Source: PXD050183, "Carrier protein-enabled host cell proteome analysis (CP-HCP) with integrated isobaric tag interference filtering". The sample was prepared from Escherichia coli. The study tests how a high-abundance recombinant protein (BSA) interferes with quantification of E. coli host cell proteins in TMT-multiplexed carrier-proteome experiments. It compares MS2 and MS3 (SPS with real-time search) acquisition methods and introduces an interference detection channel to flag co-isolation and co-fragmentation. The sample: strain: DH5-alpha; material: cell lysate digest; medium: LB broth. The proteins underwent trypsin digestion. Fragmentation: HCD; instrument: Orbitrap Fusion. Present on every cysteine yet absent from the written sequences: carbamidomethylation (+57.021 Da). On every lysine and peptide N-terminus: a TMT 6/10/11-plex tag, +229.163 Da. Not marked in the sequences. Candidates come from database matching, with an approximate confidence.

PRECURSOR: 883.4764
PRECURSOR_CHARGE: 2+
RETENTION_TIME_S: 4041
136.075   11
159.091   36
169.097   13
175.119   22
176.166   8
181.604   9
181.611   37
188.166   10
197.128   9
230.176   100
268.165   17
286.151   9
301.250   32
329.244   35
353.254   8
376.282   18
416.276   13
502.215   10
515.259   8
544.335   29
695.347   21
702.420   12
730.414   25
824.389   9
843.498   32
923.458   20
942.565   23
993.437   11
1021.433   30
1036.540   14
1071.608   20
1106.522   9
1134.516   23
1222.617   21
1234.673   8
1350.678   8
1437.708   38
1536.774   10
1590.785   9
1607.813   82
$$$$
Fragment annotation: 175.12: y1, 695.35: y5, 824.39: y6, 923.46: y7, 1036.54: y8, 1222.62: y9, 1350.68: y10, 1437.71: y11, 329.24: b1, 416.28: b2, 544.34: b3, 730.41: b4, 843.50: b5, 942.57: b6, 1071.61: b7, 1234.67: b8, 286.15: y2-NH3, 515.26: y4-NH3, 301.25: a1, 702.42: a4, 136.08: imm(Y), 159.09: imm(W)
Ranking: {"VSQWLVEYTQQR": 0.99}
Mods: only the fixed ones; Theoretical neutral mass: 1764.9362 Da; Mass error: +1.2 ppm; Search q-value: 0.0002; Protein match: Aerobic glycerol-3-phosphate dehydrogenase (glpD, P13035)